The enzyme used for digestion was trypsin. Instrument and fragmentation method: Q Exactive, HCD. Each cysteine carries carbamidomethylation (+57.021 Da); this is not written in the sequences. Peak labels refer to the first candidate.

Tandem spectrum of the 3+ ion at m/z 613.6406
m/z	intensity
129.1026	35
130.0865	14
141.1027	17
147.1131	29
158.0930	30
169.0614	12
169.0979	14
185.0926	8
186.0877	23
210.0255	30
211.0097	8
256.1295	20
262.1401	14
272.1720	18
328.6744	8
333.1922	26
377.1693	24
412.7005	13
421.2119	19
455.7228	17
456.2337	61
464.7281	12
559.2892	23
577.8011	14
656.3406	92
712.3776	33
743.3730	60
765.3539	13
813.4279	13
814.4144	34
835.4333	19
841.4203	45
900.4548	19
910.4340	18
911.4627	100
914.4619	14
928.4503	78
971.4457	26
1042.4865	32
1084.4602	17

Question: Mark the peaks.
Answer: {"147.1131": "y1 +K", "333.1922": "y2 +W", "559.2892": "y4 +PE", "656.3406": "y5 +P", "328.6744": "y5++", "743.3730": "y6 +S", "814.4144": "y7 +A", "911.4627": "y8 +P", "456.2337": "y8++", "712.3776": "b7", "841.4203": "b8 +E", "421.2119": "b8++", "928.4503": "b9 +S", "464.7281": "b9++", "129.1026": "y1-H2O", "130.0865": "y1-NH3", "412.7005": "b8-NH3++", "910.4340": "b9-H2O", "455.7228": "b9-H2O++", "813.4279": "a8", "900.4548": "a9", "141.1027": "int PA-CO", "158.0930": "int GQ-CO", "169.0979": "int PA", "185.0926": "int SP", "186.0877": "int GQ", "256.1295": "int SPA"}

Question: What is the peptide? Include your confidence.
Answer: AGLREGQESPASPPEWK
Estimated probability: 99%

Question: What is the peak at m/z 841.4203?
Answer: m/z 841.4203 represents b8, namely the first 8 residues (AGLREGQE), charge 1+.

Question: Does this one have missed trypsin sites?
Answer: Yes: after R4 (1 in all).